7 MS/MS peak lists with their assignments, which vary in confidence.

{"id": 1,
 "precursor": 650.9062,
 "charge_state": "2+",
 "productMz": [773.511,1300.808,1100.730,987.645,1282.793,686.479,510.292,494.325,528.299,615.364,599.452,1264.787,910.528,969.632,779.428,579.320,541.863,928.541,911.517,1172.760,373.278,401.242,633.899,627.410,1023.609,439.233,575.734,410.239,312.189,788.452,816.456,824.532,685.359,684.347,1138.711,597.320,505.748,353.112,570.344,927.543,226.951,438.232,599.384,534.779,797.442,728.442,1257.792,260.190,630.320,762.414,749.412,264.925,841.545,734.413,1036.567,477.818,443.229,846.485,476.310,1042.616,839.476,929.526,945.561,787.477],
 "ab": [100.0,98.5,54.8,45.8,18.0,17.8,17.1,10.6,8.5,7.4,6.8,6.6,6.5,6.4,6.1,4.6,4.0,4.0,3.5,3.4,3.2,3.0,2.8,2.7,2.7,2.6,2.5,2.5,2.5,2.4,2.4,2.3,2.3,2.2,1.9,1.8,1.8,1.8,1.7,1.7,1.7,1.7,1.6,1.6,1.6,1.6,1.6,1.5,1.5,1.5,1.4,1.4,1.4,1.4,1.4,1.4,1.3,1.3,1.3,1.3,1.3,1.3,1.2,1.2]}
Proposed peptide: EAIK(hib)SSLIILK
Match probability: 90%
Other contenders: none
PTMs: hydroxyisobutyrylation on K4 | Formula: C60H109N13O18 | Error: -2.7 ppm | Organism: Mus musculus
Explained peaks:
| m/z | ion |
|---|---|
| 373.278 | y_3 |
| 494.325 | y_8(2+) |
| 510.292 | b_4-H2O |
| 528.299 | b_4 |
| 541.863 | y_9-H2O(2+) |
| 597.320 | b_5-H2O |
| 599.452 | y_5 |
| 684.347 | b_6-H2O |
| 686.479 | y_6 |
| 773.511 | y_7 |
| 797.442 | b_7-H2O |
| 910.528 | b_8-H2O |
| 911.517 | b_8-NH3 |
| 928.541 | b_8 |
| 969.632 | y_8-H2O |
| 987.645 | y_8 |
| 1023.609 | b_9-H2O |
| 1100.730 | y_9 |
| 1300.808 | precursor |

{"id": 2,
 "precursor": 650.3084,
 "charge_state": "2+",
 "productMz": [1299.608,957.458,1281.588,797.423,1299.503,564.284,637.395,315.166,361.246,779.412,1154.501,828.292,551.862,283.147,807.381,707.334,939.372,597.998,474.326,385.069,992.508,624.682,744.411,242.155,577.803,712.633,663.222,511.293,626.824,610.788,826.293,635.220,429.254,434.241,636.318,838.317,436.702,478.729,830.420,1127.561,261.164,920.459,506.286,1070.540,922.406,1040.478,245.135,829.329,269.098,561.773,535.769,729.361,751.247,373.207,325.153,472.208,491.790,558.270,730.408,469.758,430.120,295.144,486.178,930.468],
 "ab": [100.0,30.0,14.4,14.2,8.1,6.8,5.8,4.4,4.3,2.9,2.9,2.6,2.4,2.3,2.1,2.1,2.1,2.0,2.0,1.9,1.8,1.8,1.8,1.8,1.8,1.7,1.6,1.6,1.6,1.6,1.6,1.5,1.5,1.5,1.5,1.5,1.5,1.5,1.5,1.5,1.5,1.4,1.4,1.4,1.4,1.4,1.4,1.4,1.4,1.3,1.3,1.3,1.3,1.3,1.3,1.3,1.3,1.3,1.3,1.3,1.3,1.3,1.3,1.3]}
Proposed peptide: GDGLC(cam)C(cam)YLK(hib)K
Match probability: 85%
Other contenders: GDGLC(cam)C(cam)YLKK(hib) [5%]
Positional isomers that this scan does not fully resolve.
PTMs: carbamidomethylation on C5, carbamidomethylation on C6 and hydroxyisobutyrylation on K9 | Formula: C55H90N14O18S2 | Error: +1.8 ppm | Organism: Mus musculus
Explained peaks for the leading candidate:
| m/z | ion |
|---|---|
| 325.153 | b_4-H2O |
| 361.246 | y_2 |
| 474.326 | y_3 |
| 535.769 | y_7(2+) |
| 564.284 | y_8(2+) |
| 637.395 | y_4 |
| 663.222 | b_6 |
| 797.423 | y_5 |
| 826.293 | b_7 |
| 939.372 | b_8 |
| 957.458 | y_6 |
| 1070.540 | y_7 |
| 1127.561 | y_8 |
| 1299.608 | precursor |

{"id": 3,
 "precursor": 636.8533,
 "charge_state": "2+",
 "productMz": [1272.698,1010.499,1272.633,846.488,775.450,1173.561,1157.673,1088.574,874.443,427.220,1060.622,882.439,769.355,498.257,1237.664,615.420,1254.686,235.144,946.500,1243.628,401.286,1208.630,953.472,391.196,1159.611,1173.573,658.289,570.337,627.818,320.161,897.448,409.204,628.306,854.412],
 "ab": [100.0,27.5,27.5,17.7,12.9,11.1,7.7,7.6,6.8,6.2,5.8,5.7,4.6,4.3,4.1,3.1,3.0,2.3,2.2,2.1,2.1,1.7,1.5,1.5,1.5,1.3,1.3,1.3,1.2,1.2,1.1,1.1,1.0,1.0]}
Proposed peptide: DPK(hib)AC(cam)TILLR
Match probability: 90%
Other contenders: none
PTMs: hydroxyisobutyrylation on K3 and carbamidomethylation on C5 | Formula: C55H97N15O17S | Error: +1.0 ppm | Organism: Mus musculus
Explained peaks:
| m/z | ion |
|---|---|
| 401.286 | y_3 |
| 409.204 | b_3-H2O |
| 427.220 | b_3 |
| 498.257 | b_4 |
| 570.337 | y_9-H2O(2+) |
| 615.420 | y_5 |
| 658.289 | b_5 |
| 775.450 | y_6 |
| 846.488 | y_7 |
| 854.412 | b_7-H2O |
| 1060.622 | y_8 |
| 1157.673 | y_9 |
| 1272.698 | precursor |

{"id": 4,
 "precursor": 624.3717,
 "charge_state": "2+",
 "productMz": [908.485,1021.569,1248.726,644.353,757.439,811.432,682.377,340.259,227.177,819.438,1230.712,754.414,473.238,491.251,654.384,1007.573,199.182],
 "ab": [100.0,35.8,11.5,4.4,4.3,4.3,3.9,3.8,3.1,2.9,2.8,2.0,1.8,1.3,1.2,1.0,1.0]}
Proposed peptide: LLLPGELAK(hib)HA
Match probability: 40%
Other contenders: something else [60%]
Explained peaks:
| m/z | ion |
|---|---|
| 199.182 | a_2 |
| 227.177 | b_2 |
| 340.259 | b_3 |
| 682.377 | PGELAK(hib) internal |
| 754.414 | y_6 |
| 811.432 | y_7 |
| 908.485 | y_8 |
| 1021.569 | y_9 |

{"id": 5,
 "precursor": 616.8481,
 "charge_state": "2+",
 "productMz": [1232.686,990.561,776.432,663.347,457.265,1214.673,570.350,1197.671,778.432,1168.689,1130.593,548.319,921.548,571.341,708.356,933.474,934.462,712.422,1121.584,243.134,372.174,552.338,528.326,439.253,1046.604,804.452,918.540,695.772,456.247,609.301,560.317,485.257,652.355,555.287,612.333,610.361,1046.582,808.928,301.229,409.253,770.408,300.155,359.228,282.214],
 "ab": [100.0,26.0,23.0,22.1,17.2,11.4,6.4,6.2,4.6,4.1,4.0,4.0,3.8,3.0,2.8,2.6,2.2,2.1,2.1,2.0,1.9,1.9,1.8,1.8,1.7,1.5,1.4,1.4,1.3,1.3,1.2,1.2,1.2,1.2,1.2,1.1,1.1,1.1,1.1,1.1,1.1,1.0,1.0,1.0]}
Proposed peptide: LEK(hib)LDIM(ox)IR
Match probability: 90%
Other contenders: none
PTMs: hydroxyisobutyrylation on K3 and oxidation on M7 | Formula: C54H97N13O17S | Error: -2.4 ppm
Explained peaks:
| m/z | ion |
|---|---|
| 243.134 | b_2 |
| 439.253 | b_3-H2O |
| 457.265 | b_3 |
| 548.319 | y_4 |
| 552.338 | b_4-H2O |
| 570.350 | b_4 |
| 663.347 | y_5 |
| 776.432 | y_6 |
| 990.561 | y_7 |
| 1232.686 | precursor |

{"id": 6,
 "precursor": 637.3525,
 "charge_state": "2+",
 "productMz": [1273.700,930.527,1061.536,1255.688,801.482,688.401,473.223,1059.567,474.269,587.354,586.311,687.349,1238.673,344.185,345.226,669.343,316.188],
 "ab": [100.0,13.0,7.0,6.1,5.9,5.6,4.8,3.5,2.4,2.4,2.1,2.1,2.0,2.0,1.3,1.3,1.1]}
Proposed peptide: K(hib)EELTLEGIR
Match probability: 90%
Other contenders: none
PTMs: hydroxyisobutyrylation on K1 | Formula: C55H96N14O20 | Error: -1.6 ppm | Organism: Mus musculus
Explained peaks:
| m/z | ion |
|---|---|
| 316.188 | a_2 |
| 344.185 | b_2 |
| 345.226 | y_3 |
| 473.223 | b_3 |
| 474.269 | y_4 |
| 586.311 | b_4 |
| 587.354 | y_5 |
| 669.343 | b_5-H2O |
| 688.401 | y_6 |
| 801.482 | y_7 |
| 930.527 | y_8 |
| 1059.567 | y_9 |
| 1273.700 | precursor |

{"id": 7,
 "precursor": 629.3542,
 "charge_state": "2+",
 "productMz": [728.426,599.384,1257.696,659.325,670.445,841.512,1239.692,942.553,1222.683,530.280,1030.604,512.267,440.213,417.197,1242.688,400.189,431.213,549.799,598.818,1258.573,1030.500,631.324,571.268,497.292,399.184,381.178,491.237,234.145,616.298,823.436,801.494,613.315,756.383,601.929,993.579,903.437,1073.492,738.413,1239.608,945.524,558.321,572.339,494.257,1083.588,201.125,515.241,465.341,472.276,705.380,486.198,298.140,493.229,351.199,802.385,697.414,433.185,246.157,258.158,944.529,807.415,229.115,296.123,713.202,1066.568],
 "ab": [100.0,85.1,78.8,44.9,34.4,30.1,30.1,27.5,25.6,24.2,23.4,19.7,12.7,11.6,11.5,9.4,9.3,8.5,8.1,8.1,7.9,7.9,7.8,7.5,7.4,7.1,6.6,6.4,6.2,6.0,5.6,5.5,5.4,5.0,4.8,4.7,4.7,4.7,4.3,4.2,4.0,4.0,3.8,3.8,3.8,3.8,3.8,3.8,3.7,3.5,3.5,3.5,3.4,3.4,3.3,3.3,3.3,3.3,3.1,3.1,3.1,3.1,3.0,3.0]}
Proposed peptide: DISTLEPLK(hib)R
Match probability: 90%
Other contenders: none
PTMs: hydroxyisobutyrylation on K9 | Formula: C55H96N14O19 | Error: -3.0 ppm | Organism: Mus musculus
Explained peaks:
| m/z | ion |
|---|---|
| 201.125 | a_2 |
| 229.115 | b_2 |
| 298.140 | b_3-H2O |
| 399.184 | b_4-H2O |
| 417.197 | b_4 |
| 431.213 | STLE internal |
| 512.267 | b_5-H2O |
| 530.280 | b_5 |
| 599.384 | y_4 |
| 631.324 | a_6 |
| 659.325 | b_6 |
| 728.426 | y_5 |
| 756.383 | b_7 |
| 841.512 | y_6 |
| 942.553 | y_7 |
| 1066.568 | b_9-NH3 |
| 1083.588 | b_9 |
| 1257.696 | precursor |

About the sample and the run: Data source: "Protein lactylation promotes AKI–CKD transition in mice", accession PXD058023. organism=Mus musculus. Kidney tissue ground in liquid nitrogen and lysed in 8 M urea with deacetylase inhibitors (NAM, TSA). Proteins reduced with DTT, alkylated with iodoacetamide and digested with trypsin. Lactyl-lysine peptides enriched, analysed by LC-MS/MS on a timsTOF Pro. The digestion used trypsin. The instrument in this experiment was timsTOF Pro. Note that fragments of known charge are reported as if singly charged.